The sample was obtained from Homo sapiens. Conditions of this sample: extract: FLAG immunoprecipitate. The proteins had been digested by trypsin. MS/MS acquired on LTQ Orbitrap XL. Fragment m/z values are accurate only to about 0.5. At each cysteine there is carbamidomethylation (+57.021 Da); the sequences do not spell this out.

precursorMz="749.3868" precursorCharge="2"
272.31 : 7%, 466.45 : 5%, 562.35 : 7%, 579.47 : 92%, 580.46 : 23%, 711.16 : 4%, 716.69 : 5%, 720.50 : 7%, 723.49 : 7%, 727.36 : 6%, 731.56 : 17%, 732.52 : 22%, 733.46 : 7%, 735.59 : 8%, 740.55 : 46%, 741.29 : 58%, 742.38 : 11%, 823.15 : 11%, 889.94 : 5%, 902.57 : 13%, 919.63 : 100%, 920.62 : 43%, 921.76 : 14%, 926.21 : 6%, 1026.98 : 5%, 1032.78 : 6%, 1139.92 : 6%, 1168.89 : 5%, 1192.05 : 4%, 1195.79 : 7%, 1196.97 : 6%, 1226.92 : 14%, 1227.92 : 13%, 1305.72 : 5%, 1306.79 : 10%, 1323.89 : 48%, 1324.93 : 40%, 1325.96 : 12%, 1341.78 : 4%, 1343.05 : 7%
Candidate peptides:
  RDSLTGSSDLYKR: 0.99
Chemical formula: C62H104N20O23
Monoisotopic mass: 1496.7583 Da
Mass error: +0.5 ppm
Share of listed intensity explained: 68%
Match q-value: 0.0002
Protein match: Pumilio homolog 1 (PUM1, Q14671)
Measured neutral mass: 1496.759 Da
Order taken from the database: L4-D9
Peak labels:
466.45	y3 +YKR
579.47	y4 +L
1139.92	y10
1226.92	y11 +S
1341.78	y12 +D
272.31	b2 +RD
919.63	b9
1032.78	b10 +L
1195.79	b11 +Y
1323.89	b12 +K
902.57	b9-NH3
1305.72	b12-H2O
1306.79	b12-NH3
740.55	parent-H2O++
580.46	y4 isotope
920.62	b9 isotope
1196.97	b11 isotope
1227.92	y11 isotope
1324.93	b12 isotope